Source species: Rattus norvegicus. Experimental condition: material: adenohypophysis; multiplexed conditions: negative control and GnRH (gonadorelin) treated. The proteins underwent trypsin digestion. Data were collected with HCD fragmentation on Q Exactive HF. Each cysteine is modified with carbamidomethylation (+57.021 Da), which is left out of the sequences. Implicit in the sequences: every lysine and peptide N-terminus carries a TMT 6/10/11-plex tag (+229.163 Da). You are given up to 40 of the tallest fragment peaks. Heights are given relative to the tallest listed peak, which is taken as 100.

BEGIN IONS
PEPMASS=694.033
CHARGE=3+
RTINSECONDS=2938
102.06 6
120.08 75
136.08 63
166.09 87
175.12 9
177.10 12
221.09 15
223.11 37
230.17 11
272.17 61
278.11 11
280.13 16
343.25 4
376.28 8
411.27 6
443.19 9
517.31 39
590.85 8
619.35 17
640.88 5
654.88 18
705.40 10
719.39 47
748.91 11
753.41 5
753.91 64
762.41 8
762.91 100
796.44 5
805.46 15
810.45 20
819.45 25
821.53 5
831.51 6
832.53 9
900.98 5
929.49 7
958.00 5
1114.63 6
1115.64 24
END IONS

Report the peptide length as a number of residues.
It contains 15 residues.

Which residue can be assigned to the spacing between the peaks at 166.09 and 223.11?
The separation is 57.02, consistent with glycine (G) at residue mass 57.02.

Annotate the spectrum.
166.09	y_1 +F
223.11	y_2 +G
280.13	y_3 +G
443.19	y_4 +Y
821.53	b_3 +SFK
411.27	b_3^2+
517.31	b_5^2+ +PD
590.85	b_6^2+ +F
619.35	b_7^2+ +G
654.88	b_8^2+ +A
719.39	b_9^2+ +E
762.91	b_10^2+ +S
819.45	b_11^2+ +I
900.98	b_12^2+ +Y
929.49	b_13^2+ +G
958.00	b_14^2+ +G
753.91	b_10-H2O^2+
810.45	b_11-H2O^2+
221.09	internal YG
278.11	internal YGG
102.06	immonium E
120.08	immonium F
136.08	immonium Y
230.17	tag ion

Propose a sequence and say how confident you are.
SFKPDFGAESIYGGF
Estimated confidence: 0.99